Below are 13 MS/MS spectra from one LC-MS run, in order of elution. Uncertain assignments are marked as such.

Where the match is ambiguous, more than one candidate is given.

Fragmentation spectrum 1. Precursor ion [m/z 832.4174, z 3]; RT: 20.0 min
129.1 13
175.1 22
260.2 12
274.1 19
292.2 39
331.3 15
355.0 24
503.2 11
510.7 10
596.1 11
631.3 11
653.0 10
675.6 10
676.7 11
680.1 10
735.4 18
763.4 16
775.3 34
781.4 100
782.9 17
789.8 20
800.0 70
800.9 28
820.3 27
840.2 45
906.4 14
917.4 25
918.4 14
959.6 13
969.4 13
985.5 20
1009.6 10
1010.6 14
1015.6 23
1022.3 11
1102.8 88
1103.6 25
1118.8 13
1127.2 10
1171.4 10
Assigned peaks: y2 at 260.2, y3 at 331.3, y9 at 917.4, y13^2 at 653.0, y20^2 at 1010.6, y23^2 at 1171.4, b3 at 292.2, b8 at 763.4, b9 at 820.3, b16^2 at 789.8, b23^2 at 1118.8, y1-H2O at 129.1, y23-H2O^3 at 775.3, b3-H2O at 274.1, a8 or y22^3 at 735.4, y11 or y22^2 at 1102.8, y9 13C at 918.4
Best hit: GPHPSSTVGLEEDSGKESSSPVALK
Probability correct: 0.90
Formula: C105H171N29O41 | Theoretical neutral mass: 2494.2187 Da | Precursor mass error: +4.7 ppm | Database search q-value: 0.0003 | Measured neutral mass: 2494.230 Da

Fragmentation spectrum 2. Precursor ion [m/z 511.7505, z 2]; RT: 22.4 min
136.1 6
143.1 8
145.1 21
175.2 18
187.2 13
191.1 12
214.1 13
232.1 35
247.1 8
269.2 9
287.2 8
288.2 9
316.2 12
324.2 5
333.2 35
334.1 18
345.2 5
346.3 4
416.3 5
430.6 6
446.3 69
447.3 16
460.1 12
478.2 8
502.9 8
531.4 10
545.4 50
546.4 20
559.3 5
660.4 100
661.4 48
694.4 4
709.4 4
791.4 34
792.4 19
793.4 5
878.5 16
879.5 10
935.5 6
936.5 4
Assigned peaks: y1 at 175.2, y3 at 333.2, y4 at 446.3, y5 at 545.4, y6 at 660.4, y7 at 791.4, y8 at 878.5, y9 at 935.5, b2 at 145.1, b3 at 232.1, b5 at 478.2, y3-NH3 at 316.2, b3-H2O at 214.1, b4-H2O at 345.2, b5-H2O at 460.1, b6-H2O at 559.3, parent-H2O^2 at 502.9, y4 13C at 447.3, y5 13C at 546.4, y6 13C at 661.4, y7 13C at 792.4, y8 13C at 879.5, y9 13C at 936.5
Best hit: SGSMDVISAR
Probability correct: 0.99
Formula: C40H71N13O16S | Theoretical neutral mass: 1021.4862 Da | Precursor mass error: +0.2 ppm | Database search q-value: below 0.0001 | Measured neutral mass: 1021.486 Da

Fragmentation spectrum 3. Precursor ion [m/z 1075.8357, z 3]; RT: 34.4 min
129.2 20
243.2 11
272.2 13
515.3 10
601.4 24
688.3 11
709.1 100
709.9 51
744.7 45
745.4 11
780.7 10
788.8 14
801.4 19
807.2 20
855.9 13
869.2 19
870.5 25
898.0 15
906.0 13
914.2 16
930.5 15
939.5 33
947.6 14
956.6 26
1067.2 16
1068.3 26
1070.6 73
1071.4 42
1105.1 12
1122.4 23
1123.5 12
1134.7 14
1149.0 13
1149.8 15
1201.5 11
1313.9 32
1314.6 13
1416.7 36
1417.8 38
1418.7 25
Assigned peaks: y2 at 272.2, y4 at 515.3, y7 at 801.4, y13 at 1416.7, y13^2 at 709.1, y14^2 at 744.7, b2 at 243.2, b6 at 601.4, b7 at 688.3, b14^2 at 788.8, b21^2 at 1149.0, y13 13C at 1417.8
Best hit: KNASSISQDSWEQNYAPGEGFQSAKENPR
Probability correct: 0.90
Formula: C137H205N41O50 | Theoretical neutral mass: 3224.4759 Da | Precursor mass error: +2.9 ppm | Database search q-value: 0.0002 | Measured neutral mass: 3224.485 Da

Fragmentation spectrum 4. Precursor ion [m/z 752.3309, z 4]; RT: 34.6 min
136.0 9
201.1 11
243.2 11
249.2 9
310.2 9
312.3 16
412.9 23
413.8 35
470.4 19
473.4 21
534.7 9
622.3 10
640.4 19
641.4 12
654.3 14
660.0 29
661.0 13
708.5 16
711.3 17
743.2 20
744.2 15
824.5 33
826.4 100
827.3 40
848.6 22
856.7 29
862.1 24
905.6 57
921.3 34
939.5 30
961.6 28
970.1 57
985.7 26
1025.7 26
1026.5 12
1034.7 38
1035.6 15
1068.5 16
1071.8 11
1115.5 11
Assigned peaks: y2 at 312.3, y4 at 470.4, y7^2 at 413.8, b7 at 708.5, b14^2 at 743.2, y9-NH3 at 1034.7, y7 or y14^2 at 826.4, y9-NH3 13C at 1035.6
Best hit: SSEDSSDTSSEDEEDAKRPQMPKSAHR
Probability correct: 0.60
Measured neutral mass: 3005.294 Da

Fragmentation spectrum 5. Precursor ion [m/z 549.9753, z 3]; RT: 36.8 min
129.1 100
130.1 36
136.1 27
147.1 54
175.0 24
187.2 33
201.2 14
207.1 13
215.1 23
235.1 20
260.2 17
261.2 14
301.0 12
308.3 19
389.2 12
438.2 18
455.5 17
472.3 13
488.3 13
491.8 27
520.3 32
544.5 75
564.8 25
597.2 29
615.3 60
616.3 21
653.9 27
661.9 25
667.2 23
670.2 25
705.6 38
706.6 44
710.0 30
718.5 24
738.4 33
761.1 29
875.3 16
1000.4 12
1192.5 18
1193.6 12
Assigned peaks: y1 at 147.1, y2 at 260.2, y4 at 520.3, y5 at 667.2, y6 at 738.4, y7 at 875.3, y10 at 1192.5, y10^2 at 597.2, y12^2 at 710.0, b10^2 at 564.8, y1-H2O at 129.1, y7^2 or b4-H2O at 438.2, Y immonium at 136.1, y10 13C at 1193.6
Best hit: KTLLSTEHAFPYIK
Probability correct: 0.99
Formula: C78H122N18O21 | Theoretical neutral mass: 1646.9032 Da | Precursor mass error: +0.5 ppm | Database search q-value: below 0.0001 | Measured neutral mass: 1646.904 Da

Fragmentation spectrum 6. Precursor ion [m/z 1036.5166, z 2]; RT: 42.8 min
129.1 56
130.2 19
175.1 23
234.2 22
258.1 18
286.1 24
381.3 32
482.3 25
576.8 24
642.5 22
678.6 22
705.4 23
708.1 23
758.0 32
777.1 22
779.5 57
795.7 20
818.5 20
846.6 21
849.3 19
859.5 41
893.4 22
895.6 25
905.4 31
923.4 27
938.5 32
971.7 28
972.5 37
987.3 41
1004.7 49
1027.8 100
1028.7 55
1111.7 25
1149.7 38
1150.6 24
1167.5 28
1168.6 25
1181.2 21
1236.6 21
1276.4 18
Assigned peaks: y2 at 234.2, y3 at 381.3, y9 at 938.5, y11 at 1167.5, y18^2 at 972.5, b8 at 905.4, b16^2 at 846.6, y1-H2O at 129.1, b5-NH3 or y4 at 482.3, parent-H2O^2 at 1027.8, y11 13C at 1168.6
Best hit: KLSIGQYDNDAASQVTFSK
Probability correct: 0.90
Formula: C90H142N24O32 | Theoretical neutral mass: 2071.0222 Da | Precursor mass error: -1.7 ppm | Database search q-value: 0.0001 | Measured neutral mass: 2071.019 Da

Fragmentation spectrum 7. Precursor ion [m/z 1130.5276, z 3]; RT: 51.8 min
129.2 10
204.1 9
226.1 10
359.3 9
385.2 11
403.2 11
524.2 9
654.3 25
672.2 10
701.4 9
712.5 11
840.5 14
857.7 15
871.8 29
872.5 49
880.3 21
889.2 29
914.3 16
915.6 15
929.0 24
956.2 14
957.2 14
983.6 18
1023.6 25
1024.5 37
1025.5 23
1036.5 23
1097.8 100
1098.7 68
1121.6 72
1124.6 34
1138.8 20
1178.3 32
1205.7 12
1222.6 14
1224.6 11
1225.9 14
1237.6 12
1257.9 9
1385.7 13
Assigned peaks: y3 at 359.3, y6 at 654.3, y8 at 880.3, y10 at 1024.5, y13 at 1237.6, y19^2 at 840.5, y20^2 at 889.2, y26^2 at 1225.9, y10 13C at 1025.5
Best hit: SQLVHGCSQDSDELNPGGLGSAGGVGSPEPPTSPR
Probability correct: 0.90
Formula: C139H221N43O54S | Theoretical neutral mass: 3388.5590 Da | Precursor mass error: +0.6 ppm | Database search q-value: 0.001 | Measured neutral mass: 3388.561 Da

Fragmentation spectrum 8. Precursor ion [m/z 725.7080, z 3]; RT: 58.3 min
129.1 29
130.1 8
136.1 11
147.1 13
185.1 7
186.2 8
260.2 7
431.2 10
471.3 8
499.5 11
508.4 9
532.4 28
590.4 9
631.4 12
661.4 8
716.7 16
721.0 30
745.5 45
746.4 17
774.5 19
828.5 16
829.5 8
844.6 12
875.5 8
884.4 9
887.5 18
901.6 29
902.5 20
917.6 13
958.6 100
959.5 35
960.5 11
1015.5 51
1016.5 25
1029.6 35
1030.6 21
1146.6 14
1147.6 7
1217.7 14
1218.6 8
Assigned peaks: y1 at 147.1, y2 at 260.2, y5 at 532.4, y6 at 631.4, y7 at 745.5, y8 at 844.6, y9 at 901.6, y11 at 1029.6, b6 at 661.4, b7 at 774.5, b8 at 887.5, b10 at 1015.5, b10^2 at 508.4, b11 at 1146.6, y1-H2O at 129.1, y9-NH3 at 884.4, b4 or y4 at 431.2, y10 or b9 at 958.6, y13 or b12 at 1217.7, y9 13C at 902.5, b10 13C at 1016.5, y11 13C at 1030.6, b11 13C at 1147.6
Best hit: TKSNDDLLAGMAGGVNVTNGIK
Probability correct: 0.99
Formula: C90H155N27O33S | Theoretical neutral mass: 2174.1001 Da | Precursor mass error: +0.9 ppm | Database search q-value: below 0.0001 | Measured neutral mass: 2174.102 Da

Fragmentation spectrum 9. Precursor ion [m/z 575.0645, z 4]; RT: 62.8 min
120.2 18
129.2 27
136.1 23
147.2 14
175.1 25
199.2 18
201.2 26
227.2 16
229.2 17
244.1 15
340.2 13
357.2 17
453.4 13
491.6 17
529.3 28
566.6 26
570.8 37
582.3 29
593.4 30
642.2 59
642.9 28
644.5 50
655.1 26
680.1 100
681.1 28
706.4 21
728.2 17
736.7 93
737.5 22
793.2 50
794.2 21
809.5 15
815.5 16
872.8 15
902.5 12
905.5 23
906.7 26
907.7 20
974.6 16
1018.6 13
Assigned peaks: y1 at 147.2, y4 at 529.3, y11^2 at 680.1, y12^2 at 736.7, y12^3 at 491.6, y13^2 at 793.2, b2 at 244.1, b3 at 357.2, y1-H2O at 129.2, y17-H2O^2 at 1018.6, b3-NH3 at 340.2, b5-H2O at 582.3, b7-NH3 at 809.5, y5 or y10^2 at 644.5, parent-H2O^4 at 570.8
Best hit: QDLQDLLIAKEEQEDLLRK
Probability correct: 0.99
Formula: C99H169N27O35 | Theoretical neutral mass: 2296.2274 Da | Precursor mass error: +0.6 ppm | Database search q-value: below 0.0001 | Measured neutral mass: 2296.229 Da

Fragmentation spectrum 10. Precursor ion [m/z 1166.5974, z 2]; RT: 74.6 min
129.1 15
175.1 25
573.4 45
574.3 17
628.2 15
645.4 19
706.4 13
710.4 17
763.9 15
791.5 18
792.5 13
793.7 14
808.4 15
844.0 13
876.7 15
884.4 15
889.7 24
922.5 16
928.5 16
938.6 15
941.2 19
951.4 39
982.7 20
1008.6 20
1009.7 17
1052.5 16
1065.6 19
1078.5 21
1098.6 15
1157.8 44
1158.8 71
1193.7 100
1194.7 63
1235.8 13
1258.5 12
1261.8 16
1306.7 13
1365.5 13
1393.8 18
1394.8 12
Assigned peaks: y1 at 175.1, y5 at 573.4, y6 at 710.4, y11 at 1193.7, y13 at 1393.8, b6 at 645.4, b7 at 808.4, y10-H2O at 1078.5, b6-NH3 at 628.2, b7-NH3 at 791.5, b9-H2O at 1008.6, y8 or b8-NH3 at 922.5, y12 or b12-NH3 at 1306.7, parent-H2O^2 at 1157.8, y5 13C at 574.3, y11 13C at 1194.7, y13 13C at 1394.8
Best hit: QSSLTQYMSIPSSVIHPAMVR
Probability correct: 0.99
Formula: C101H166N28O31S2 | Theoretical neutral mass: 2331.1715 Da | Precursor mass error: +3.7 ppm | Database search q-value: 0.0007 | Measured neutral mass: 2331.180 Da

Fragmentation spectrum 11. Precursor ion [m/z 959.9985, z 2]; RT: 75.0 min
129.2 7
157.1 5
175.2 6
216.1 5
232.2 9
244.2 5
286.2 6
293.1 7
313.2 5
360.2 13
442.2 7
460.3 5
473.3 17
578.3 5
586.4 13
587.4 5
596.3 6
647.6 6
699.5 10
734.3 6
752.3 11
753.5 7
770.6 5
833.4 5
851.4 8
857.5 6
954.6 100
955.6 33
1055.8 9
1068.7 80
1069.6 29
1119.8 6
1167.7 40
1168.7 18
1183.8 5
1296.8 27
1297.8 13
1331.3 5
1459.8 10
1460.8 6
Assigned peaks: y1 at 175.2, y2 at 232.2, y3 at 360.2, y4 at 473.3, y5 at 586.4, y6 at 699.5, y7 at 770.6, y8 at 857.5, y9 at 954.6, y10 at 1068.7, y11 at 1167.7, y12 at 1296.8, y13 at 1459.8, b2 at 157.1, b3 at 244.2, b5 at 460.3, b7 at 752.3, b8 at 851.4, b4-H2O at 313.2, b5-H2O at 442.2, b7-H2O at 734.3, b8-H2O at 833.4, a2 at 129.2, a3 at 216.1, y5 13C at 587.4, y9 13C at 955.6, y10 13C at 1069.6, y11 13C at 1168.7, y12 13C at 1297.8, y13 13C at 1460.8
Best hit: GVSSEYEVNPSALLLQGR
Probability correct: 0.99
Formula: C83H135N23O29 | Theoretical neutral mass: 1917.9796 Da | Precursor mass error: +1.5 ppm | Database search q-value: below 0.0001 | Measured neutral mass: 1917.982 Da

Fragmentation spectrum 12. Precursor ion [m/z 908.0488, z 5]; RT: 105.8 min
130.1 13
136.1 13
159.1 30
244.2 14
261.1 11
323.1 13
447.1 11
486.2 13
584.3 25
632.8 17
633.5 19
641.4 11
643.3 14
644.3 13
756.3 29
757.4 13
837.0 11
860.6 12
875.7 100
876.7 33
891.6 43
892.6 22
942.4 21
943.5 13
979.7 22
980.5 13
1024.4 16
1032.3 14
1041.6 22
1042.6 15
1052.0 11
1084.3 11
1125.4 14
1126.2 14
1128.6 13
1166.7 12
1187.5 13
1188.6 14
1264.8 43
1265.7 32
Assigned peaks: y2 at 244.2, y8 at 891.6, y10^2 at 584.3, y11 at 1264.8, y11^2 at 632.8, y15^2 at 875.7, y21^3 at 860.6, y28^3 at 1128.6, b6 at 641.4, b7 at 756.3, b8 at 942.4, b9 at 1041.6, y1-NH3 at 130.1, b9-NH3 at 1024.4, y24^3 or b17^2 at 979.7, y20-NH3^2 or y20-H2O^2 at 1188.6, Y immonium at 136.1, W immonium at 159.1, b7 13C at 757.4, y8 13C at 892.6, b8 13C at 943.5, b9 13C at 1042.6, y11 13C at 1265.7
Best hit: QDGVLQDWVIDDCIGNWWRPNFEPPQYPYIPAHITKPK
Probability correct: 0.90
Formula: C212H303N53O57S | Theoretical neutral mass: 4535.2161 Da | Precursor mass error: -1.9 ppm | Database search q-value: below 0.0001 | Measured neutral mass: 4535.208 Da

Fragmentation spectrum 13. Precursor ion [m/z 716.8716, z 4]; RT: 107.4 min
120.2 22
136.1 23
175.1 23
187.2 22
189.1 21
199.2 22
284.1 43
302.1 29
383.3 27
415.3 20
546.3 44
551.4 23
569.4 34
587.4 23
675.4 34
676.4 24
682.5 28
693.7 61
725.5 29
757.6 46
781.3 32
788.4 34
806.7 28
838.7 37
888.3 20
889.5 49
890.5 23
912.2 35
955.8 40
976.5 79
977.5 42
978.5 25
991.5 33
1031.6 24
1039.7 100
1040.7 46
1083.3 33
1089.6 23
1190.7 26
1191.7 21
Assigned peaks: y1 at 175.1, y3 at 383.3, y4 at 546.3, y5 at 675.4, y6 at 788.4, y7 at 889.5, y8 at 976.5, y9 at 1089.6, y10 at 1190.7, y13^2 at 781.3, y14^2 at 838.7, y15^2 at 912.2, y16^2 at 955.8, y18^2 at 1039.7, y18^3 at 693.7, y19^2 at 1083.3, b2 at 189.1, b3 at 302.1, b4 at 415.3, b6 at 587.4, b3-H2O at 284.1, b6-H2O at 569.4, b7-H2O at 682.5, F immonium at 120.2, Y immonium at 136.1, y7 13C at 890.5, y8 13C at 977.5, y10 13C at 1191.7
Best hit: TSIIATISPASFNLEETLSTLEYAHR
Probability correct: 0.99
Formula: C127H202N32O43 | Theoretical neutral mass: 2863.4604 Da | Precursor mass error: -1.1 ppm | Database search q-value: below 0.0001 | Measured neutral mass: 2863.457 Da

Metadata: Derived from Mus musculus. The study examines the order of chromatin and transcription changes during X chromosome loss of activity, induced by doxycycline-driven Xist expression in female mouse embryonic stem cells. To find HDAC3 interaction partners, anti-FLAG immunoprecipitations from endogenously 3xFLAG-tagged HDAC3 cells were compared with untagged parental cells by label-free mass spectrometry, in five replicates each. Sample conditions: strain: TX1072 female embryonic stem cell line or derived clone; material: embryonic stem cell nuclear extract; extract: anti-FLAG immunoprecipitation, on-bead digest. Digestion was done with trypsin. Spectra from Orbitrap Fusion, fragmentation method HCD. Fragments were measured at unit resolution, so match them within 0.5 m/z.